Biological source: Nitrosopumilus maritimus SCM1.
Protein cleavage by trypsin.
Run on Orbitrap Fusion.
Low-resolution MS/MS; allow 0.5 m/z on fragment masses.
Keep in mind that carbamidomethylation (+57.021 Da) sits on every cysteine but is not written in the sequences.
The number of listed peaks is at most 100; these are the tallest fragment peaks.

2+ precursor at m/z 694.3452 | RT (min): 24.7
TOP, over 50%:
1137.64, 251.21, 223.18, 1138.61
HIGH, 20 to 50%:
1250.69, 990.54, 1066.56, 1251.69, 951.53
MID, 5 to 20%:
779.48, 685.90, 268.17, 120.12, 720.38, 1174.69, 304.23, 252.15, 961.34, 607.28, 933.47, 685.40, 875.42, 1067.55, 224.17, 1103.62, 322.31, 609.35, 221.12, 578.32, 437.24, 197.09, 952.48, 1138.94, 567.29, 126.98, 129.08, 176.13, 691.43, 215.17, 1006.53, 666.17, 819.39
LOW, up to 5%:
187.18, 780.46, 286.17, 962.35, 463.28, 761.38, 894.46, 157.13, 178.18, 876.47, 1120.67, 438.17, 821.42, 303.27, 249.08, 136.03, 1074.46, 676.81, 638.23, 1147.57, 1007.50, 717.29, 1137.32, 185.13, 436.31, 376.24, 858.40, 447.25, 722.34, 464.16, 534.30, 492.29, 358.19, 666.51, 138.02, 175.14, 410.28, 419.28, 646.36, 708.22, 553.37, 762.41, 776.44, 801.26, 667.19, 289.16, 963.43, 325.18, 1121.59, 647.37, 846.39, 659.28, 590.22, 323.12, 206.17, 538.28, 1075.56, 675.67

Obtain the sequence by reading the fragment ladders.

The precursor is at m/z 694.3452, its charge is 2+, and its neutral mass is 1386.676 Da.

The y-ion series, read from the C-terminus, with a start of 19.018 (water plus a proton):
y1 175.14: +156.12 = R
y2 289.16: +114.02 = N
y3 436.31: +147.15 = F
y4 567.29: +130.98 = M
y5 666.51: +99.22 = V
y6 779.48: +112.97 = L/I
y7 894.46: +114.98 = D
y8 951.53: +57.07 = G
y9 1066.56: +115.03 = D
y10 1137.64: +71.08 = A
y11 1250.69: +113.05 = L/I
Going from the last y ion to the whole peptide (MH+): 136.99 = H

Beginning at a proton (1.007), read the b ions from the N-terminus:
b2 251.21: +250.20 = a gap consistent with H + L/I, or S + Y
b3 322.31: +71.10 = A
b4 437.24: +114.93 = D
b6 609.35: +172.11 = a gap consistent with A + T, or D + G
b7 722.34: +112.99 = L/I
b8 821.42: +99.08 = V

Spectrum assigned to HLADGDIVMFNR (calc. 1386.671 Da). The steps do not tell L from I, so the letters chosen there are not shown by the ladders.

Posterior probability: 99%
Annotated peaks: 1137.64 y10; 251.21 b2; 223.18 a2; 1138.61 y10 13C; 1250.69 y11; 1066.56 y9; 1251.69 y11 13C; 951.53 y8; 779.48 y6; 120.12 imm(F); 304.23 b3-H2O; 607.28 b11++; 933.47 y8-H2O; 685.40 parent-H2O++; 1067.55 y9 13C; 322.31 b3; 609.35 b6; 437.24 b4; 567.29 y4; 780.46 y6 13C; 894.46 y7; 157.13 y1-H2O; 821.42 b8; 436.31 y3; 722.34 b7; 666.51 y5; 175.14 y1; 289.16 y2